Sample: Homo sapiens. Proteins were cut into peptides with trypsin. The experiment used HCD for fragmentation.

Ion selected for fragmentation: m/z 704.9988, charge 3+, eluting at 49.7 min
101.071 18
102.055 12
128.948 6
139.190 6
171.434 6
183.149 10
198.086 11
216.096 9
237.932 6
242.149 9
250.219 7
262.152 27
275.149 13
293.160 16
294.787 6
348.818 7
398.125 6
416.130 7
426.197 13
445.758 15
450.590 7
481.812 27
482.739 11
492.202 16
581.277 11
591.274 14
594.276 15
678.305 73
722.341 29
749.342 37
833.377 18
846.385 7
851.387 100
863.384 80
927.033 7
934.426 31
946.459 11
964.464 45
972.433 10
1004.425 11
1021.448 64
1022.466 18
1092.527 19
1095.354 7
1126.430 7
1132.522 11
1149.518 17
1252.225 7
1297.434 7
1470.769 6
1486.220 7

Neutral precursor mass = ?
Neutral mass: 2111.975 Da; formula: (m/z − 1.00728) × 3.

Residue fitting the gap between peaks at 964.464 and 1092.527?
The gap equals 128.063 and corresponds to glutamine (Q), which has a residue mass of 128.059.

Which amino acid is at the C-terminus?
It is arginine (R).

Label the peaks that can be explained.
y2 +SR = 262.152, y4 +DD = 492.202, y5 +V = 591.274, y6 +S = 678.305, y7 +A = 749.342, y8 +N = 863.384, y9 +A = 934.426, y10 +S = 1021.448, y11 +Q = 1149.518, b2 +(ac)-IH = 293.160, b6 = 722.341, b7 +E = 851.387, b7^2 = 426.197, b8 +L = 964.464, b8^2 = 482.739, b9 +Q = 1092.527, y10-17 = 1004.425, b2-18 = 275.149, b7-18 = 833.377, b8-18 = 946.459, b10-18^2 = 581.277, int(QS-18) = 198.086, int(QS) = 216.096, int(LQ) = 242.149, imm(Q) = 101.071, imm(E) = 102.055

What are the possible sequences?
(ac)-IHVSDQELQSANASVDDSR [99%]

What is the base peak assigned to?
At m/z 851.387: b7, corresponding to the first 7 residues (IHVSDQE), charge 1+.

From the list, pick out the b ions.
b2, b6, b7, b8 and b9.